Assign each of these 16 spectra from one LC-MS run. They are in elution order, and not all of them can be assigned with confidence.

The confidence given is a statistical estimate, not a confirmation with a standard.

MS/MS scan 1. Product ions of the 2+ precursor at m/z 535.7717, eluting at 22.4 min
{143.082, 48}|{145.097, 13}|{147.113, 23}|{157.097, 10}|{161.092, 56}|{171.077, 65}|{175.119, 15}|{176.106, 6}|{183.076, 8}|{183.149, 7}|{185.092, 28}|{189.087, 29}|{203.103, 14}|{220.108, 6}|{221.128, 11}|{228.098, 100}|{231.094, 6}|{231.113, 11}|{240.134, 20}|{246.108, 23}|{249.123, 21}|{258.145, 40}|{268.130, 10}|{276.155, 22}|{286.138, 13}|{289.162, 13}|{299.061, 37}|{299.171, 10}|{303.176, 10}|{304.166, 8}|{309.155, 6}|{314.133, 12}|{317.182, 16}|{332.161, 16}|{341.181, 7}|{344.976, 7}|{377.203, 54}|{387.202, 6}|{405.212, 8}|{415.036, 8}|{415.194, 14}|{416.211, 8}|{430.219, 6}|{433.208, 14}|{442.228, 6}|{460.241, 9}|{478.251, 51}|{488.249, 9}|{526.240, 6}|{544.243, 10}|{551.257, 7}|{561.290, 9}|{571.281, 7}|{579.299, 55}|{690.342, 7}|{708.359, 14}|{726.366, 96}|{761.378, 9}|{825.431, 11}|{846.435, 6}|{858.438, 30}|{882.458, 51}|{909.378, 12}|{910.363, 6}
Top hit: STGVFTTTEK
How sure: secure
Competing matches: none found
Mods: none; Elemental formula: C46H75N11O18; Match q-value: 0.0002; Organism: Madurella mycetomatis
Matched peaks: b3-H2O+ at 228.098, y6+ at 726.366, b2-H2O+ at 171.077, a2+ at 161.092, y5+ at 579.299, y3+ at 377.203, y4+ at 478.251, y8+ at 882.458, y2-H2O+ at 258.145, b2+ at 189.087, int TT-H2O at 185.092, b3+ at 246.108, y1+ at 147.113, y2+ at 276.155, int FT at 249.123, int TT at 203.103, y6-H2O+ at 708.359, int FT-H2O at 231.113, y7+ at 825.431, int FT-CO at 221.128, int GV at 157.097, y5-H2O+ at 561.290, y4-H2O+ at 460.241, int TGVF at 405.212, int GVF at 304.166

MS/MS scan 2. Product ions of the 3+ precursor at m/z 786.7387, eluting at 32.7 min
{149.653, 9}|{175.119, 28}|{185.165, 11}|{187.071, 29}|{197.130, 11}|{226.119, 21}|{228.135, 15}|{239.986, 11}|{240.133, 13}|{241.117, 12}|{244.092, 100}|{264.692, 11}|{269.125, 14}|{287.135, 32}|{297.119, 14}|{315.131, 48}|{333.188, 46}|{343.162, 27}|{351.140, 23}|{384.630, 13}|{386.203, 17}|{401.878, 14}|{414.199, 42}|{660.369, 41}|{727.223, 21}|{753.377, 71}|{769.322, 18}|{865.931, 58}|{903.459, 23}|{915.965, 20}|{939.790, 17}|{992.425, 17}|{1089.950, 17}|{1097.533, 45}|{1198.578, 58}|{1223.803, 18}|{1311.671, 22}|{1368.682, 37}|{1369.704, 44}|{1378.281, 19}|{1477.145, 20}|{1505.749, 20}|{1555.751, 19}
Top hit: ADGAVIVPQHGITGHQDLVDSAR with an M+2 precursor
How sure: secure
Competing matches: none found
Mods: none; Elemental formula: C100H162N32O34; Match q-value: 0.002; Organism: Madurella mycetomatis
Matched peaks: b3+ at 244.092, y14++ at 753.377, y11+ at 1198.578, y16++ at 865.931, b4+ at 315.131, y3+ at 333.188, y10+ at 1097.533, b5+ at 414.199, y6+ at 660.369, y13+ at 1368.682, a4+ at 287.135, b2+ at 187.071, y1+ at 175.119, int DGAV at 343.162, y8+ at 903.459, y12+ at 1311.671, int PQ at 226.119, y14+ at 1505.749, a5+ at 386.203, int GAV at 228.135, b4-H2O+ at 297.119, int VP at 197.130

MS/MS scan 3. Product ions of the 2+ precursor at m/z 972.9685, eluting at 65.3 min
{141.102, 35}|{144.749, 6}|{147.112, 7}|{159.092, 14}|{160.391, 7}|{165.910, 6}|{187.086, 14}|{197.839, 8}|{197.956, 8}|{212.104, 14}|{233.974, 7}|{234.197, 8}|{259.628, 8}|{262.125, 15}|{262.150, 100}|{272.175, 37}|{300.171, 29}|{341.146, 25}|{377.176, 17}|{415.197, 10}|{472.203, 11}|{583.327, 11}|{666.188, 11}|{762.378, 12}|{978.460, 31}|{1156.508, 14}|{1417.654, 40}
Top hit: IWLDPNEVSEISNAN(deam)SR
How sure: probable
Competing matches: none found
Mods: deamidation on N15; Elemental formula: C83H129N23O31; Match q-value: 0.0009; Organism: Madurella mycetomatis
Matched peaks: y2+ at 262.150, y13+ at 1417.654, a2+ at 272.175, y9+ at 978.460, b2+ at 300.171, int PNE at 341.146, y3+ at 377.176, imm. W at 159.092, int PN at 212.104, y7+ at 762.378, int WLD at 415.197

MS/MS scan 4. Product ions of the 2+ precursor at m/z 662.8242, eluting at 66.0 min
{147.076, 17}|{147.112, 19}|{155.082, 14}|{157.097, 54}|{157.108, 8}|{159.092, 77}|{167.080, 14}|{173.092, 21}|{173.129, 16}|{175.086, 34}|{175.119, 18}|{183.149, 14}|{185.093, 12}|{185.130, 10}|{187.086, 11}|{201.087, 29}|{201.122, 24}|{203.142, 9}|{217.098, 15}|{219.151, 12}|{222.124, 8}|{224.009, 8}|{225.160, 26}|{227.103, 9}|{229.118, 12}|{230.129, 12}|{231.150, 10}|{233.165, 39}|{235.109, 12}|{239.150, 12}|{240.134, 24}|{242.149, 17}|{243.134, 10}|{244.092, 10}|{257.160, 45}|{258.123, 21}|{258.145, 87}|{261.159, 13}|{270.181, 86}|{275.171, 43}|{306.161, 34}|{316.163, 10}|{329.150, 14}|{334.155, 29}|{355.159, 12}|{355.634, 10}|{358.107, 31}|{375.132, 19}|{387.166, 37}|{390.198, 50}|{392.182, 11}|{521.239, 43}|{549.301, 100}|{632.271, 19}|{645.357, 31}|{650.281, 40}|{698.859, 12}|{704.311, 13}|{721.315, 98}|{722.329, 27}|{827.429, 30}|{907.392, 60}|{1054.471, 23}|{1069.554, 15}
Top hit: GVLFWAEMDQK with an M+1 precursor
How sure: secure
Competing matches: none found
Mods: none; Elemental formula: C61H90N14O17S; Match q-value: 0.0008; Organism: Madurella mycetomatis
Matched peaks: y6+ at 721.315, y2-NH3+ at 258.145, b3+ at 270.181, imm. W at 159.092, y7+ at 907.392, b2+ at 157.097, y3+ at 390.198, y2-H2O+ at 257.160, y2+ at 275.171, y4+ at 521.239, y5+ at 650.281, int LF-CO at 233.165, int WAE at 387.166, int FW-CO at 306.161, int FW at 334.155, int AE at 201.087, y8+ at 1054.471, int AE-CO at 173.092, int WA at 258.123, y5-H2O+ at 632.271, int MDQ at 375.132, y1+ at 147.112, int LF at 261.159, int WA-CO at 230.129, int DQ at 244.092

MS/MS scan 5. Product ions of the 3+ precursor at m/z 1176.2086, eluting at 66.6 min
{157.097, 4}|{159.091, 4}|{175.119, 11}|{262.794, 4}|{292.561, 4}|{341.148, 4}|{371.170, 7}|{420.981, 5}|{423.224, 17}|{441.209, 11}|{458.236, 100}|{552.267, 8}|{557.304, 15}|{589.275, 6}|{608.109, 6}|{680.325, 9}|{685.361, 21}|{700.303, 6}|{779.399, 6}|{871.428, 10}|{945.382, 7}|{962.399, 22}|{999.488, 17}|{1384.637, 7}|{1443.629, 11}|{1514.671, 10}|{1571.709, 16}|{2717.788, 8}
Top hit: SPWSNQFDPPLDEAGVGGVGAGGSNEGAGEGAVPGER with an M+2 precursor
How sure: probable
Competing matches: none found
Mods: none; Elemental formula: C149H222N44O56; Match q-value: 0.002; Organism: Madurella mycetomatis
Matched peaks: y4+ at 458.236, b8+ at 962.399, y7+ at 685.361, y11+ at 999.488, int DPPL at 423.224, y18+ at 1571.709, y5+ at 557.304, y4-NH3+ at 441.209, y1+ at 175.119, y16+ at 1443.629, y9+ at 871.428, y17+ at 1514.671, int PPLDE at 552.267, b8-NH3+ at 945.382, b3+ at 371.170, b6+ at 700.303, a2+ at 157.097, imm. W at 159.091

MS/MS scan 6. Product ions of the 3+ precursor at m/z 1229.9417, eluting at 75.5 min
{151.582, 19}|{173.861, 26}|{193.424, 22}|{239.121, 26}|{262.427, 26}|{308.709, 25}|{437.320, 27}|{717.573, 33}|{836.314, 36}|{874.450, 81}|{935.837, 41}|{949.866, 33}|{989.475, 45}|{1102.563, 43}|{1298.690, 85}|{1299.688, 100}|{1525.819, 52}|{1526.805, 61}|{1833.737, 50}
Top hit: VLDM(ox)QDGNIVAMTETGDVKQNLPVIDQSNLWAR with an M+1 precursor
How sure: outside chance
Competing matches: VLDMQDGNIVAM(ox)TETGDVKQNLPVIDQSNLWAR with an M+1 precursor - outside chance
The site of the modification is ambiguous.
Matched peaks (top candidate): y11+ M+1 at 1299.688, y11+ at 1298.690, y7+ at 874.450, y13+ at 1525.819, y8+ at 989.475, y9+ at 1102.563

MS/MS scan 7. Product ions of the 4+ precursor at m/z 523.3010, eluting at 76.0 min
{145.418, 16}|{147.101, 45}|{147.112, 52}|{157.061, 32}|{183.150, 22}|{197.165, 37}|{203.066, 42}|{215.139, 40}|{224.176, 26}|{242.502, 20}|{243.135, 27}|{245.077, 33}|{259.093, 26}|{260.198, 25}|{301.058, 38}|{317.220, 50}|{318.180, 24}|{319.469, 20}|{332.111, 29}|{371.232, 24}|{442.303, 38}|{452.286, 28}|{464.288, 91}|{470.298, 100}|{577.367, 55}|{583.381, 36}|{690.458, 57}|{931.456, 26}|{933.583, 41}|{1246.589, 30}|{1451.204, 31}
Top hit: KLEVLSDEELDKIIFGLK with an M+1 precursor
How sure: secure
Competing matches: none found
Mods: none; Elemental formula: C96H161N21O30; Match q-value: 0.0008
Matched peaks: b4+ at 470.298, y4+ at 464.288, y6+ at 690.458, y5+ at 577.367, y1+ at 147.112, y3+ at 317.220, int SD at 203.066, y8+ at 933.583, int LE-CO at 215.139, a4+ at 442.303, b5+ at 583.381, int DE at 245.077, int SDE at 332.111, b4-H2O+ at 452.286, int LE at 243.135, int EE at 259.093, b2-H2O+ at 224.176, y2+ at 260.198, b3+ at 371.232, int IFG at 318.180

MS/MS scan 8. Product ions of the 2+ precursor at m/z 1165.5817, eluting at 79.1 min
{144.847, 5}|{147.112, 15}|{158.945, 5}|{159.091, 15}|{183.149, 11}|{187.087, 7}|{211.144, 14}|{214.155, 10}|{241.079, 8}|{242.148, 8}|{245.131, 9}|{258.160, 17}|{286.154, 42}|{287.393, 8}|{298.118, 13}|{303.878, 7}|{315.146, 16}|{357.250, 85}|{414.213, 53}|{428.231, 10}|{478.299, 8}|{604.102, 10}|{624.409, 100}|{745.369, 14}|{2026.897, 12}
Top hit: VWQLMEQETGTSWEPGLPLK with an M+1 precursor
How sure: probable
Competing matches: none found
Mods: none; Elemental formula: C106H161N25O32S; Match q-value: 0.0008; Organism: Madurella mycetomatis
Matched peaks: y6+ at 624.409, y3+ at 357.250, b3+ at 414.213, b2+ at 286.154, a2+ at 258.160, int WQ at 315.146, y1+ at 147.112, imm. W at 159.091, int LP at 211.144, int LP-CO at 183.149, int WQL at 428.231, int QL-CO at 214.155, int LM at 245.131, int PGLPL at 478.299, int QL at 242.148

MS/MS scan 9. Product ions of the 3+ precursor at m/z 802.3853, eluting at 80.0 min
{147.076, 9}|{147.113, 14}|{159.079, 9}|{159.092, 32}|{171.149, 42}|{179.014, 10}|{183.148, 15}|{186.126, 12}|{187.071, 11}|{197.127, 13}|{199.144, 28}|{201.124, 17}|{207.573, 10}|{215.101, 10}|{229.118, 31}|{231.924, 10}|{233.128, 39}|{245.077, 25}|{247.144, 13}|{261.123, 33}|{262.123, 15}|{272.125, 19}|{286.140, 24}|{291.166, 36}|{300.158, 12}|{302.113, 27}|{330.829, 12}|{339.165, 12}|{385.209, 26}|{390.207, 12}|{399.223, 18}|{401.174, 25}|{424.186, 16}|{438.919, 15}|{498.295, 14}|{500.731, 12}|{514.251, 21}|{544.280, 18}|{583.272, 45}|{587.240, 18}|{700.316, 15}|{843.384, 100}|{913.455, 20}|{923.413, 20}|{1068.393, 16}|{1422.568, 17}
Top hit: VVIDAVDWVGVDEYPYYESGK with an M+2 precursor
How sure: probable
Competing matches: none found
Mods: none; Elemental formula: C112H159N23O36; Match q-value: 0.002; Organism: Madurella mycetomatis
Matched peaks: y7+ at 843.384, y5+ at 583.272, a2+ at 171.149, y3+ at 291.166, imm. W at 159.092, b2+ at 199.144, int DAV at 286.140, int GVD at 272.125, int VIDA at 399.223, int YPY at 424.186, b5+ at 498.295, y1+ at 147.113, y2-H2O+ at 186.126, int IDA at 300.158

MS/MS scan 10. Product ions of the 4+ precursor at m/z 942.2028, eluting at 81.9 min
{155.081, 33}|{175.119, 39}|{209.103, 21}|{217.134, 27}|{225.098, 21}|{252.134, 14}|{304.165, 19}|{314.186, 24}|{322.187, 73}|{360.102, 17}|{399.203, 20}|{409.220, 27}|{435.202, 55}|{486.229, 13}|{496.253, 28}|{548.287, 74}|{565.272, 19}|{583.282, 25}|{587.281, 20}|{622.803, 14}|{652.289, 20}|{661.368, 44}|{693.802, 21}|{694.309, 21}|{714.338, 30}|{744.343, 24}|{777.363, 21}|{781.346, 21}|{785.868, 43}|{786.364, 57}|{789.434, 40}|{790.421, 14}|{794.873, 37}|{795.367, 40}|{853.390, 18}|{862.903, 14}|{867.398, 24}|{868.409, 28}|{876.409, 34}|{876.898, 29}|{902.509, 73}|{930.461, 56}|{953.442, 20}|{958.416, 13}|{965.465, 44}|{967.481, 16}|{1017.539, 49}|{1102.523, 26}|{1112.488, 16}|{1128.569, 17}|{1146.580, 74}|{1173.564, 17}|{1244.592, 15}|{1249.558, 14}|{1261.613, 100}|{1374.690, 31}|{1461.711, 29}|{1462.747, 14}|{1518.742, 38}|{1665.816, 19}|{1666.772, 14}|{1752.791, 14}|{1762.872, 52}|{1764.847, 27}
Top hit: LAHSSSPDAVHAAQDTYPGPPFGSLDEDLQILMER with an M+1 precursor
How sure: secure
Competing matches: none found
Mods: none; Elemental formula: C164H250N44O56S; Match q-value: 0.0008; Organism: Madurella mycetomatis
Matched peaks: y10+ at 1261.613, y4+ at 548.287, y9+ at 1146.580, b3+ at 322.187, y7+ at 902.509, b16-NH3++ at 786.364, y16++ at 930.461, y3+ at 435.202, y15+ at 1762.872, y8+ at 1017.539, y5+ at 661.368, b10+ at 965.465, b16-H2O++ at 785.868, b8+ at 795.367, y6+ at 789.434, y1+ at 175.119, y13+ at 1518.742, b16++ at 794.873, b17++ at 876.409, int PG at 155.081, y11+ at 1374.690, y12+ at 1461.711, b5+ at 496.253, b4+ at 409.220, b11+ at 1102.523, b6+ at 583.282, b15++ at 744.343, b17-H2O++ at 867.398, b8-H2O+ at 777.363, int HS at 225.098, y3-H2O++ at 209.103, b12++ at 587.281, b19++ at 953.442, int GPPF at 399.203, y14+ at 1665.816, b6-H2O+ at 565.272, y2+ at 304.165, b12+ at 1173.564, y9-H2O+ at 1128.569, int DED at 360.102, b13+ at 1244.592, b13++ at 622.803, int PGP at 252.134

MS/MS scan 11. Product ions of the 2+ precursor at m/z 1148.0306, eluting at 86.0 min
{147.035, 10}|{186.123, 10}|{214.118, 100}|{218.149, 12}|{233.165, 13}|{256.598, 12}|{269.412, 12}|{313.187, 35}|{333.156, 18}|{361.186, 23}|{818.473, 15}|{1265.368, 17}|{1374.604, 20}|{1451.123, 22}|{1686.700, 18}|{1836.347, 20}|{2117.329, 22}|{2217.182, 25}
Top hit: VNVFLTDMANFASMNEEYAK with an M+1 precursor
How sure: uncertain
Competing matches: none found
Matched peaks: b2+ at 214.118, b3+ at 313.187, int NVF at 361.186, y12+ at 1374.604, int ANF at 333.156, y2+ at 218.149, a2+ at 186.123

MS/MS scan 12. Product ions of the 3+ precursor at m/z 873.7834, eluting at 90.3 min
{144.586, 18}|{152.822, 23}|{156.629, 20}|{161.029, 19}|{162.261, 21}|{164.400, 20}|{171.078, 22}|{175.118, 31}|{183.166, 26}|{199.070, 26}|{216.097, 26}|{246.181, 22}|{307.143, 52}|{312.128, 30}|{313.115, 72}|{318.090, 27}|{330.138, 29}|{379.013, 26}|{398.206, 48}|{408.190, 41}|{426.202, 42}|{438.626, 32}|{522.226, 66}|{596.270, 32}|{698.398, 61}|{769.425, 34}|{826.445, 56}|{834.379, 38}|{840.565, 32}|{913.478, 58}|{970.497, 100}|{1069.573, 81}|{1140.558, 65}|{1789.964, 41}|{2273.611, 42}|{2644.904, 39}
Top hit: QSNILQDIDSLHLFAQVVTSTC(cam)K with an M+2 precursor
How sure: probable
Competing matches: none found
Mods: carbamidomethylation on C22; Elemental formula: C113H185N31O38S; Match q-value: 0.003; Organism: Madurella mycetomatis
Matched peaks: b3-NH3+ at 313.115, y10+ at 1140.558, y2+ at 307.143, b4-NH3+ at 426.202, y3+ at 408.190, y5+ at 596.270, b3-H2O+ at 312.128, b3+ at 330.138, b2-NH3+ at 199.070, b2+ at 216.097

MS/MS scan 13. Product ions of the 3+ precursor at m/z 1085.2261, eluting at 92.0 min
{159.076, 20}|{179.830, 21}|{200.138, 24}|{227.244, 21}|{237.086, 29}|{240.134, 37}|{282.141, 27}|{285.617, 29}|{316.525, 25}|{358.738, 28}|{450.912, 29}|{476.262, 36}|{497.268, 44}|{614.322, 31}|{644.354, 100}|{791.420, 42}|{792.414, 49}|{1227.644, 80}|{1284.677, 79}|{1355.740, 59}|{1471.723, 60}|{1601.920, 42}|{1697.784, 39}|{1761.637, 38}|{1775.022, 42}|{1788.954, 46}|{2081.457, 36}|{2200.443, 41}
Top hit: SPAALGITAPTTTN(deam)GTVNIDAGPPIEFPAPFGR with an M+2 precursor
How sure: uncertain
Competing matches: SPAALGITAPTTTNGTVN(deam)IDAGPPIEFPAPFGR with an M+2 precursor - outside chance
Matched peaks (top candidate): y6+ at 644.354, y11+ at 1227.644, y12+ at 1284.677, y15++ at 792.414, b6+ at 497.268, y7+ at 791.420, int PAA at 240.134, y4+ at 476.262, y11++ at 614.322

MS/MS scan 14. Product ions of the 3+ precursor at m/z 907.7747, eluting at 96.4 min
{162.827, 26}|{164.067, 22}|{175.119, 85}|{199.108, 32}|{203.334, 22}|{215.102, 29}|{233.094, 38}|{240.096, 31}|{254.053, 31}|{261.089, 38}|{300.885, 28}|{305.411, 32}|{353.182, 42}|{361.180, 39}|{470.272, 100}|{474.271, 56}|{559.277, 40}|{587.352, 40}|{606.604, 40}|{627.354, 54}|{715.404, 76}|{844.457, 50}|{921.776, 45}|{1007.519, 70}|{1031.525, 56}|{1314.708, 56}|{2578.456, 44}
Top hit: EMVSDPTVQQLLDQEYEQLLADR with an M+1 precursor
How sure: probable
Competing matches: none found
Mods: none; Elemental formula: C116H186N30O43S; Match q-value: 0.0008; Organism: Madurella mycetomatis
Matched peaks: y1+ at 175.119, y6+ at 715.404, y8+ at 1007.519, y17++ at 1031.525, y4+ at 474.271, y7+ at 844.457, y5+ at 587.352, y3+ at 361.180, a2+ at 233.094, b2+ at 261.089, int PT at 199.108

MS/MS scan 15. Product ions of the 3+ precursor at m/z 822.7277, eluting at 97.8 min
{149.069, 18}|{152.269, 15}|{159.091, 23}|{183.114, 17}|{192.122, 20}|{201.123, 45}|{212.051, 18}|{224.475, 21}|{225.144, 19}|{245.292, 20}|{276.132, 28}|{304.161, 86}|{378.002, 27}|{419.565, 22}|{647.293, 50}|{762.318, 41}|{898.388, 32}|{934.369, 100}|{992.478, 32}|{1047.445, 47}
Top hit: EVFQSAIQTIAETLGDDEVDER with an M+1 precursor
How sure: uncertain
Competing matches: none found
Matched peaks: y8+ at 934.369, y2+ at 304.161, y5+ at 647.293, y9+ at 1047.445, a2+ at 201.123, y6+ at 762.318, int FQ at 276.132

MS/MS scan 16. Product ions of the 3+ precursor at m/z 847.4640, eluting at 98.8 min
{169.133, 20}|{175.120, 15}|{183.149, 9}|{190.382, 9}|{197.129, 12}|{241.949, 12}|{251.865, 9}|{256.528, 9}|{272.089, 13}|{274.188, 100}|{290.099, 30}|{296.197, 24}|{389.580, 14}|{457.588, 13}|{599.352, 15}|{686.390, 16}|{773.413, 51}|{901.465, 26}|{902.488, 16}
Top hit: SSDFLTPLPVVVDGVIQSSPIDVR
How sure: probable
Competing matches: none found
Mods: none; Elemental formula: C114H186N28O37; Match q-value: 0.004; Organism: Madurella mycetomatis
Matched peaks: y2+ at 274.188, y7+ at 773.413, b3+ at 290.099, y8+ at 901.465, int PVV at 296.197, int PV-CO at 169.133, y6+ at 686.390, y5+ at 599.352, y1+ at 175.120, b3-H2O+ at 272.089, int PV at 197.129

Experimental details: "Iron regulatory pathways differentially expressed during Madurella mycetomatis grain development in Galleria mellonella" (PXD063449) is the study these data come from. Sample source (organism): Madurella mycetomatis. Sample details: strain: MM55; material: mycelia; treatment: iron limitation; time: 7 days; medium: iron-deplete yeast nitrogen base with glucose and glutamine, pH 6.5; extract: SDS lysate, FASP tryptic digest. The sample was digested using trypsin. Note that the data were acquired on Q Exactive with HCD fragmentation.